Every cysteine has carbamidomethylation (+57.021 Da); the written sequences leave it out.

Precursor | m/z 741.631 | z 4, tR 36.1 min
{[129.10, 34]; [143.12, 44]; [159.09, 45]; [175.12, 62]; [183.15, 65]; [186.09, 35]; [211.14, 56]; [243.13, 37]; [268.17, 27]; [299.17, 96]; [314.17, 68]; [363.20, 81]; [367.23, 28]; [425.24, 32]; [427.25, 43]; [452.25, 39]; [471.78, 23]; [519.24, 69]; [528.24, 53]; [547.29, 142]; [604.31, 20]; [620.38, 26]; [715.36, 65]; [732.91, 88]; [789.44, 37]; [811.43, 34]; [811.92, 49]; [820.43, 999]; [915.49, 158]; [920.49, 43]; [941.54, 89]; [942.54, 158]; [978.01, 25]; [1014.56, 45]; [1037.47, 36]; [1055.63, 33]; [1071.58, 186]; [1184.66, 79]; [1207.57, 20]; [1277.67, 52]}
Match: GLPLVDDGGWNTVPISK(bio)GSRPIDTSR
Reliability: 35%
Other candidates: none
Neutral mass: 2962.495 Da
Peak labels:
143.12,a2+
159.09,immonium W
175.12,y1+
183.15,int LP-CO
211.14,int LP
268.17,b3+
363.20,y3+
425.24,int PLVD
547.29,y13+++
715.36,y11++
811.43,y13-H2O++
811.92,y13-NH3++
820.43,y13++
920.49,y15++
1207.57,b12-H2O+

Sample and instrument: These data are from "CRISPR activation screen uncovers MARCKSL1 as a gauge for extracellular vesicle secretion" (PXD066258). organism=Homo sapiens. Protease: trypsin. Fragmentation was done with HCD.